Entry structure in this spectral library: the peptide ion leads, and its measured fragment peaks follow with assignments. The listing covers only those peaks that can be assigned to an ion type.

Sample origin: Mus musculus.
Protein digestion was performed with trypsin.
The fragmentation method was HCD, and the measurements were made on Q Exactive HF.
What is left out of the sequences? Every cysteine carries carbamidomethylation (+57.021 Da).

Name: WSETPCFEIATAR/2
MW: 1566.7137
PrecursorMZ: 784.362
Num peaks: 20
159.091 34 immonium W
175.119 8 y1
256.108 6 b2-H2O
258.090 5 internal PC
274.118 9 b2
318.129 6 internal SET
347.202 4 y3
385.149 11 b3-H2O
418.239 8 y4
504.211 4 b4
531.325 8 y5
532.762 17 y9++
534.203 4 internal PCFE
660.365 9 y6
807.433 13 y7
967.467 10 y8
1064.516 100 y9
1165.567 19 y10
1294.607 12 y11
1381.634 12 y12
Confidence: confident, 99%